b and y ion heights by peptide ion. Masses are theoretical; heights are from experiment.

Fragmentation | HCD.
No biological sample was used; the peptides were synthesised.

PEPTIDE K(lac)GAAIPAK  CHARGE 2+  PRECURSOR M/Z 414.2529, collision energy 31
147.113 4241 <y(1)>
218.150 1254 <y(2)>
257.155 110 <b(5)^2>
258.145 1580 <b(2)>
305.682 88 <b(6)^2>
315.203 10000 <y(3)>
329.182 2742 <b(3)>
400.219 3313 <b(4)>
428.287 1069 <y(4)>
499.324 899 <y(5)>
513.303 1879 <b(5)>
570.361 1721 <y(6)>
610.356 222 <b(6)>
627.382 3701 <y(7)>
681.393 186 <b(7)>

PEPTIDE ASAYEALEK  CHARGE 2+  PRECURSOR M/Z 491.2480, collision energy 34
147.113 2883 <y(1)>
159.076 5347 <b(2)>
230.114 511 <b(3)>
276.155 3071 <y(2)>
376.695 782 <y(6)^2>
389.239 3003 <y(3)>
393.177 97 <b(4)>
412.213 153 <y(7)^2>
460.277 5791 <y(4)>
522.219 585 <b(5)>
589.319 6514 <y(5)>
752.383 10000 <y(6)>
823.420 7900 <y(7)>
910.452 2805 <y(8)>

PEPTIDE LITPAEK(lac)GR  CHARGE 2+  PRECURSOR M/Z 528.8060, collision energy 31
175.119 4546 <y(1)>
227.175 6309 <b(2)>
232.140 385 <y(2)>
281.153 20 <y(4)^2>
316.672 292 <y(5)^2>
328.223 1188 <b(3)>
365.198 8271 <y(6)^2>
415.722 3821 <y(7)^2>
432.257 895 <y(3)>
561.299 1307 <y(4)>
625.356 158 <b(6)>
632.336 1735 <y(5)>
729.389 10000 <y(6)>
830.437 7866 <y(7)>
943.521 388 <y(8)>

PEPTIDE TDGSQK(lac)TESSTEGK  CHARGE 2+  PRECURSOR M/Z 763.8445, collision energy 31
147.113 944 <y(1)>
204.134 4839 <y(2)>
217.082 3533 <b(2)>
274.103 2499 <b(3)>
333.177 1969 <y(3)>
361.135 992 <b(4)>
434.225 1698 <y(4)>
460.204 40 <b(8)^2>
489.194 1407 <b(5)>
519.751 465 <y(9)^2>
521.257 2196 <y(5)>
547.236 48 <b(10)^2>
583.780 722 <y(10)^2>
608.289 4041 <y(6)>
627.296 498 <y(11)^2>
655.807 464 <y(12)^2>
689.310 1107 <b(6)>
713.321 132 <y(13)^2>
737.331 4761 <y(7)>
790.358 152 <b(7)>
838.379 10000 <y(8)>
919.400 266 <b(8)>
1038.495 6562 <y(9)>
1093.464 78 <b(10)>
1166.554 1532 <y(10)>
1253.586 692 <y(11)>
1310.607 1494 <y(12)>
1323.555 49 <b(12)>
1425.634 191 <y(13)>

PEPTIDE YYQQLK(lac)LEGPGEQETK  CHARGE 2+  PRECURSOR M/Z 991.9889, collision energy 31
147.113 1550 <y(1)>
248.160 1421 <y(2)>
327.134 2524 <b(2)>
423.204 817 <y(8)^2>
455.193 2576 <b(3)>
505.262 2512 <y(4)>
544.267 52 <y(10)^2>
583.251 3130 <b(4)>
634.304 1046 <y(5)>
691.326 96 <y(6)>
696.335 2067 <b(5)>
788.378 3218 <y(7)>
845.400 10000 <y(8)>
896.451 1132 <b(6)>
910.457 103 <y(15)^2>
974.443 7705 <y(9)>
1009.535 268 <b(7)>
1087.527 5464 <y(10)>
1138.578 164 <b(8)>
1195.599 241 <b(9)>
1287.643 4360 <y(11)>
1400.727 1996 <y(12)>
1528.785 460 <y(13)>

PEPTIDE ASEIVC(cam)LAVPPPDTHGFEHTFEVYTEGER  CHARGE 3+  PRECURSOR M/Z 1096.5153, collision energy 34
175.119 10000 <y(1)>
288.119 4331 <b(3)>
361.183 2659 <y(3)>
401.203 1731 <b(4)>
500.271 1354 <b(5)>
853.405 1700 <y(7)>
1124.501 3645 <y(19)^2>
1129.516 1328 <y(9)>
1173.027 5811 <y(20)^2>
1230.564 1570 <y(10)>
1367.623 2456 <y(11)>

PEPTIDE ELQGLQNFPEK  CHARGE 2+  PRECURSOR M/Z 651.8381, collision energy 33
147.113 3794 <y(1)>
243.134 1183 <b(2)>
276.155 992 <y(2)>
371.193 387 <b(3)>
373.208 10000 <y(3)>
428.214 579 <b(4)>
520.277 2500 <y(4)>
530.775 293 <y(9)^2>
634.320 2764 <y(5)>
762.378 2979 <y(6)>
875.462 1204 <y(7)>
932.484 8105 <y(8)>
1060.542 1103 <y(9)>
1156.563 343 <b(10)>

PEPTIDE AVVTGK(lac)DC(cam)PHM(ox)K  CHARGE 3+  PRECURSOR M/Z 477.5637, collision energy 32
147.113 1575 <y(1)>
171.113 10000 <b(2)>
264.634 63 <y(4)^2>
270.181 690 <b(3)>
294.148 2595 <y(2)>
371.229 204 <b(4)>
431.207 1289 <y(3)>
528.260 2686 <y(4)>
530.731 1260 <y(8)^2>
569.271 441 <b(10)^2>
628.366 16 <b(6)>
630.789 19 <y(10)^2>
680.323 15 <y(11)^2>
1060.455 372 <y(8)>

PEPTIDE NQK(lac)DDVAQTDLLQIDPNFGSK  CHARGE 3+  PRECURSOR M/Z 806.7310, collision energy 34
147.113 798 <y(1)>
234.145 500 <y(2)>
243.109 940 <b(2)>
291.166 1456 <y(3)>
325.169 240 <y(6)^2>
386.677 279 <b(6)^2>
422.196 1038 <b(7)^2>
438.235 1771 <y(4)>
443.225 1143 <b(3)>
486.225 471 <b(8)^2>
503.254 233 <y(9)^2>
536.749 410 <b(9)^2>
552.278 636 <y(5)>
558.252 518 <b(4)>
594.262 174 <b(10)^2>
649.330 10000 <y(6)>
673.279 1198 <b(5)>
764.357 2871 <y(7)>
772.347 3169 <b(6)>
843.384 1665 <b(7)>
877.441 2527 <y(8)>
971.443 668 <b(8)>
988.484 2090 <y(18)^2>
1005.500 2174 <y(9)>
1072.491 247 <b(9)>
1118.584 929 <y(10)>
1187.517 1052 <b(10)>
1231.668 221 <y(11)>
1300.602 182 <b(11)>

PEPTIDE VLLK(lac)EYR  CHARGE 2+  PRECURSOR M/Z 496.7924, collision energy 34
175.119 1383 <y(1)>
213.160 2306 <b(2)>
334.174 246 <y(4)^2>
338.182 1709 <y(2)>
390.716 901 <y(5)^2>
447.258 244 <y(6)^2>
467.225 1729 <y(3)>
667.341 4890 <y(4)>
780.425 10000 <y(5)>
818.466 79 <b(6)>
893.509 2319 <y(6)>

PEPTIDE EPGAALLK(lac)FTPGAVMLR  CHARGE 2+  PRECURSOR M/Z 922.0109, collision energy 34
175.119 2014 <y(1)>
227.103 533 <b(2)>
284.124 161 <b(3)>
288.203 495 <y(2)>
355.161 215 <b(4)>
419.243 565 <y(3)>
426.198 885 <b(5)>
500.279 340 <b(9)^2>
518.312 502 <y(4)>
539.282 1300 <b(6)>
589.349 167 <y(5)>
646.370 211 <y(6)>
652.366 431 <b(7)>
743.423 6592 <y(7)>
844.471 4617 <y(8)>
852.483 263 <b(8)>
991.539 10000 <y(9)>
999.551 318 <b(9)>
1191.655 9976 <y(10)>
1304.740 7305 <y(11)>
1417.824 3840 <y(12)>
1488.861 1823 <y(13)>
1616.919 641 <y(15)>

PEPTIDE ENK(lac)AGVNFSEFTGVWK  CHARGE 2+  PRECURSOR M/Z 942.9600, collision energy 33
147.113 2296 <y(1)>
244.093 1137 <b(2)>
333.192 8403 <y(2)>
432.261 1570 <y(3)>
444.209 10000 <b(3)>
489.282 4885 <y(4)>
515.246 773 <b(4)>
572.267 765 <b(5)>
590.330 4753 <y(5)>
671.336 712 <b(6)>
737.398 4009 <y(6)>
866.441 1859 <y(7)>
953.473 4792 <y(8)>
1100.541 3975 <y(9)>
1214.584 7681 <y(10)>
1313.652 1412 <y(11)>
1370.674 7178 <y(12)>
1441.711 4939 <y(13)>